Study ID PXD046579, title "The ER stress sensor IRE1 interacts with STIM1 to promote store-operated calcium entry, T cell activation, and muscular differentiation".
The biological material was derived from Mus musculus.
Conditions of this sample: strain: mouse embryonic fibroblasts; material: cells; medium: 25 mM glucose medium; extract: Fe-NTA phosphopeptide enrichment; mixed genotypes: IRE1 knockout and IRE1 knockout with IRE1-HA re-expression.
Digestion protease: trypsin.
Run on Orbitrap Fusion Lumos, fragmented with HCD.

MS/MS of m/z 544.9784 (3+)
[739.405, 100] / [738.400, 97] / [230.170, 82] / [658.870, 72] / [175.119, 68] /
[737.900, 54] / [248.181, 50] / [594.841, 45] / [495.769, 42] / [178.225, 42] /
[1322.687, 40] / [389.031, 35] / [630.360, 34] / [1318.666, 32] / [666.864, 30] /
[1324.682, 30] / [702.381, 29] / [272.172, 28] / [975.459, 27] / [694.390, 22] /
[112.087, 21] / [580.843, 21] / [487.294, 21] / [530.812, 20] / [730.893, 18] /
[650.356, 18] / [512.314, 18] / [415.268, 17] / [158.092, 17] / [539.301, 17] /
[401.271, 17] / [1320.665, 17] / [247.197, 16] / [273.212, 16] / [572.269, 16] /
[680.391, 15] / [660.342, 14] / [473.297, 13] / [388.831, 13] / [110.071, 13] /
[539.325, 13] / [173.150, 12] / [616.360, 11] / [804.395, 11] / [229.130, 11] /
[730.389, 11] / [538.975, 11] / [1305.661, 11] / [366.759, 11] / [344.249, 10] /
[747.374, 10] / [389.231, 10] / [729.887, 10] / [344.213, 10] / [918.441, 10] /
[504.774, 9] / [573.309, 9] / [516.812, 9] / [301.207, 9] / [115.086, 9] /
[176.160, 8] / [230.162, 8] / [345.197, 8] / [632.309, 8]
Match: (+229.16)-AK(+229.16)GNGSSQAGAAR
ID confidence: very high
Modified residues: a TMT 6/10/11-plex tag on the N-terminus and a TMT 6/10/11-plex tag on K2
Formula: C61[13C]8H119N21[15N]2O22
Bond coverage: 12 of 12
Protein's organism: Mus musculus
Fragment assignments: 230.170 -> cleaved tag | 658.870 -> b10^2+ | 175.119 -> y1 | 594.841 -> b8^2+ | 630.360 -> b9^2+ | 666.864 -> y12^2+ | 975.459 -> y11 | 694.390 -> b11^2+ | 112.087 -> immonium R-NH3 | 487.294 -> b6^2+ | 530.812 -> b7^2+ | 650.356 -> b10-NH3^2+ | 415.268 -> b4^2+ | 158.092 -> y1-NH3 | 539.301 -> prec-NH3^3+ | 273.212 -> a1 | 660.342 -> y7 | 804.395 -> y9 | 229.130 -> y2-NH3 | 538.975 -> prec-H2O^3+ | 747.374 -> y8 | 918.441 -> y10 | 573.309 -> y6 | 301.207 -> b1